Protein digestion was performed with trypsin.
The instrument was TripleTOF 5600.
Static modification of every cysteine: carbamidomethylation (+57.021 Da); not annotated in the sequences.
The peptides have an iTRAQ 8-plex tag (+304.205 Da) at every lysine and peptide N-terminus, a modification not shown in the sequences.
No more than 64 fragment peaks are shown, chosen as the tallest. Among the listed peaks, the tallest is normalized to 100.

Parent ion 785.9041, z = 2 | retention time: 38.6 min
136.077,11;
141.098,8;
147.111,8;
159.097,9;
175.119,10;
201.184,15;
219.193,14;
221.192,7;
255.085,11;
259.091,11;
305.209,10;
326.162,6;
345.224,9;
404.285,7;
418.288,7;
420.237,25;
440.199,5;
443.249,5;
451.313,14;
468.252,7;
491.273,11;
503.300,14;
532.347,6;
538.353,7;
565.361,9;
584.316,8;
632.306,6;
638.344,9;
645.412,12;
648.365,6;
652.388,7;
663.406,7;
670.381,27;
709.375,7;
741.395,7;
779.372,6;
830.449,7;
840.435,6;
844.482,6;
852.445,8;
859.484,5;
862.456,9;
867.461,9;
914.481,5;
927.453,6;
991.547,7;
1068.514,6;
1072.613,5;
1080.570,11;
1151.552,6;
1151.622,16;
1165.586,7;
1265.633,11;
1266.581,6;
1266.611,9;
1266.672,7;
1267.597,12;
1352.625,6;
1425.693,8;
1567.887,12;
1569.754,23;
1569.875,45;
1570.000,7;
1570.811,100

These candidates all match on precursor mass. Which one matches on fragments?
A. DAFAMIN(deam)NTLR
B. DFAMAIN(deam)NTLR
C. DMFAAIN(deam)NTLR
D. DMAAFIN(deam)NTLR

Candidate A, DAFAMIN(deam)NTLR. Matches (b and y ions) = 10 for A, 6 for B, 5 for C and 5 for D.

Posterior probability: 95%
Interpreted peaks: y1 (175.12), b1 (420.24), b2 (491.27), y4 (503.30), b3 (638.34), b4 (709.38), b5 (840.44), y7 (862.46), b7 (1068.51), y9 (1080.57), b9-18 (1265.63), b9-17 (1266.61), precursor (1570.81)